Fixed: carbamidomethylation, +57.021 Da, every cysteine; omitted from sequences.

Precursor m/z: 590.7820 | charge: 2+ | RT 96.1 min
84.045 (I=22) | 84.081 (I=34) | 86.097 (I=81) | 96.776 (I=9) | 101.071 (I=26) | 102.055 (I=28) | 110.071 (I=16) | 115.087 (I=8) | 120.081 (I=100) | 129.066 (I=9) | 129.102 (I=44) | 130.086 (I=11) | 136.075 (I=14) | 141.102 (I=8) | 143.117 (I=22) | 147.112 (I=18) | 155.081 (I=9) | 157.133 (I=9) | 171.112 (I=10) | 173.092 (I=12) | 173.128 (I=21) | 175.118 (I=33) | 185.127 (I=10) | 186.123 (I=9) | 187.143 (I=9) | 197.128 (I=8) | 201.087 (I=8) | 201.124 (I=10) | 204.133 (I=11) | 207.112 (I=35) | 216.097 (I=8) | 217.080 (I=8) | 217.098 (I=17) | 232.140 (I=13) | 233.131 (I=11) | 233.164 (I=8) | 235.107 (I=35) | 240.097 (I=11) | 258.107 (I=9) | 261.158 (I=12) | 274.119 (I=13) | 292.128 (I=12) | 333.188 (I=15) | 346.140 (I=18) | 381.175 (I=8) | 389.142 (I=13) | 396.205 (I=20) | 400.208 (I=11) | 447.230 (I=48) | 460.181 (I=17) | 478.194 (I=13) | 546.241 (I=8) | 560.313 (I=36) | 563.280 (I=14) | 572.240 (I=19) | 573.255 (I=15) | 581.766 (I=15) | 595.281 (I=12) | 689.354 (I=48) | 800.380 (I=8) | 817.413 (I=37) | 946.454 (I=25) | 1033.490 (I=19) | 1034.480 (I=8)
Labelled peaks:
175.118: y1 +R
232.140: y2 +G
333.188: y3 +T
447.230: y4 +N
560.313: y5 +I
689.354: y6 +E
817.413: y7 +Q
946.454: y8 +E
1033.490: y9 +S
235.107: b2 +FS
800.380: y7-NH3
400.208: y7-H2O 2+
217.098: b2-H2O
346.140: b3-H2O
207.112: a2
216.097: internal NT
217.080: internal SE
240.097: internal EQ-H2O
258.107: internal EQ
84.045: immonium E-H2O
86.097: immonium L/I
101.071: immonium Q
102.055: immonium E
120.081: immonium F
Peptide call: FSEQEINTGR 0.99
Modified residues: none
Precursor error: -2.2 ppm
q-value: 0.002
Specificity: one end was not made by the enzyme
Order taken from the database: none

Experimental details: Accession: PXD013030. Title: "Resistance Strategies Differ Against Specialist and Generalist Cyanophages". Sample conditions: organism: Synechococcus; treatment: cyanophage infection. Digestion protease: trypsin. The instrument in this experiment was Q Exactive; ions were fragmented by HCD.